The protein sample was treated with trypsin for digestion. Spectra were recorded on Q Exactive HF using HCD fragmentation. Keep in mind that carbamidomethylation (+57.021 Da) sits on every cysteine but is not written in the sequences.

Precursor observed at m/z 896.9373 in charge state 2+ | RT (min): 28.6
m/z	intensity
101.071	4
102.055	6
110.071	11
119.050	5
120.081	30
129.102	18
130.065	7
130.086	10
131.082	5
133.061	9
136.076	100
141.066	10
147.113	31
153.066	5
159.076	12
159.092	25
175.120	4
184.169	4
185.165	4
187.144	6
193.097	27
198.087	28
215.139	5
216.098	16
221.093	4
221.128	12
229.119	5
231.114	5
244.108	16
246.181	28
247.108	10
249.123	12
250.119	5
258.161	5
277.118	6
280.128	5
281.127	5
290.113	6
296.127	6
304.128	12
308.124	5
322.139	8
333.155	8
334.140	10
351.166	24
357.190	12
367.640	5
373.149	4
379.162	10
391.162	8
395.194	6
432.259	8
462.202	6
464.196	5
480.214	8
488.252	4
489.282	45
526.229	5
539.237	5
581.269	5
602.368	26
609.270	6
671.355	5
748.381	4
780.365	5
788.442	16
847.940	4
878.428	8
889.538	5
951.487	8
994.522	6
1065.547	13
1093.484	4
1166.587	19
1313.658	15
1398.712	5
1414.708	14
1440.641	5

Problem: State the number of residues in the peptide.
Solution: 15 residues long.

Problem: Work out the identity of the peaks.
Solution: imm. F 120.08, y1-H2O+ 129.10, y1-NH3+ 130.09, a2+ 131.08, imm. Y 136.08, b2-H2O+ 141.07, y1+ 147.11, b2+ 159.08, imm. W 159.09, internal-GY-CO 193.10, b3-H2O+ 198.09, b3+ 216.10, internal-GY 221.09, internal-TF-CO 221.13, internal-TF-H2O 231.11, internal-GW 244.11, y2+ 246.18, internal-TF 249.12, internal-SGY-H2O 290.11, internal-GYT-H2O 304.13, internal-SGY 308.12, internal-GYT 322.14, a4+ 351.17, internal-WLG 357.19, b4+ 379.16, y3+ 432.26, b5-H2O+ 462.20, internal-NYW 464.20, b5+ 480.21, y4+ 489.28, internal-FTNY 526.23, y5+ 602.37, b6-H2O+ 609.27, y6+ 788.44, y8+ 1065.55, y9+ 1166.59, y10+ 1313.66, y11+ 1414.71

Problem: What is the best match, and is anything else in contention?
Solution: ASGYTFTNYWLGWVK (near certain)